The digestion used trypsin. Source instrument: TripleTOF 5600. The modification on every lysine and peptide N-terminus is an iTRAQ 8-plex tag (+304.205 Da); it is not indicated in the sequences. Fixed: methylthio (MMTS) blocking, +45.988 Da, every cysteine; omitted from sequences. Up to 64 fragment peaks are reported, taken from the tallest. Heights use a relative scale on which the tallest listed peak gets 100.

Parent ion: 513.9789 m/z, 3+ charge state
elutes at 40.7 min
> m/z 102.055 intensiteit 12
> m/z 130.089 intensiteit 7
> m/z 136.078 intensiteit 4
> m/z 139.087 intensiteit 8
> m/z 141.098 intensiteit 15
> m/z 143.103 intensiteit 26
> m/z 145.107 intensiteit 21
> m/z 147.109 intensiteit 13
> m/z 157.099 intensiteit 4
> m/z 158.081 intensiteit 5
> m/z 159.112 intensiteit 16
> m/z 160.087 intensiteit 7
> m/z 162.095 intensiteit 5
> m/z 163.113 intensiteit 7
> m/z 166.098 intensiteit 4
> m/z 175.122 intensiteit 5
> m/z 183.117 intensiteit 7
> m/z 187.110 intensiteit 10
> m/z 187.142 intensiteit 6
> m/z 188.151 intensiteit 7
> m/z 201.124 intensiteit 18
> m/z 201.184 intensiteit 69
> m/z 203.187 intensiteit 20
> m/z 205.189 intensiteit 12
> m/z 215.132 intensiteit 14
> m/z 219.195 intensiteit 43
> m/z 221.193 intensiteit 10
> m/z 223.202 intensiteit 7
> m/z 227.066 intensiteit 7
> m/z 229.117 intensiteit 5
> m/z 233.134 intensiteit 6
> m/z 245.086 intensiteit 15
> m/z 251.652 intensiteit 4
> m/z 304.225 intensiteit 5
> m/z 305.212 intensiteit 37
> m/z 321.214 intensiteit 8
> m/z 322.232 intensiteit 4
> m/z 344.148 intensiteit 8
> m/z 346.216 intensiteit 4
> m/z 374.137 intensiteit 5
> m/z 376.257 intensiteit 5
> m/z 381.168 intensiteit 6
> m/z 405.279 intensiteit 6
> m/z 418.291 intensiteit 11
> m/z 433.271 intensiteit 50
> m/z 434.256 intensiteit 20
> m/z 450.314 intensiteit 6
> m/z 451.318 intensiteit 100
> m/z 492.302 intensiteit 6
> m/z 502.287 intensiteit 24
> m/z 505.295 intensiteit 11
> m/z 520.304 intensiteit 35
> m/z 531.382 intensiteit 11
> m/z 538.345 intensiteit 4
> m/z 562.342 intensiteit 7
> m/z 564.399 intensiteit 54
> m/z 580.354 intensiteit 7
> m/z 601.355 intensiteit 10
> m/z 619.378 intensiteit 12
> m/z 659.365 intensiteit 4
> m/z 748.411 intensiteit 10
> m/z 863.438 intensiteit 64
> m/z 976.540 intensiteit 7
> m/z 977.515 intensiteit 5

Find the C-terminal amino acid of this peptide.
Residue: lysine (K).

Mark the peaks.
[(102.055, "immonium E"), (305.212, "tag ion"), (405.279, "a1"), (433.271, "b1"), (451.318, "y1"), (492.302, "a2"), (502.287, "b2-H2O"), (520.304, "b2"), (564.399, "y2"), (601.355, "b3-H2O"), (619.378, "b3"), (748.411, "b4"), (863.438, "b5"), (976.540, "b6")]

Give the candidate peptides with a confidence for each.
QSVEDILK
Estimated confidence: 99%
Other candidates: none found

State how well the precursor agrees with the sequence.
Calculation gives m/z 513.9783, hence an error of +1.3 ppm.

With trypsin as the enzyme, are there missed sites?
None present.

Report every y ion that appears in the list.
y1 and y2.

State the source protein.
Phosphoglucomutase-1 (PGM1, P36871), residues 407 to 414.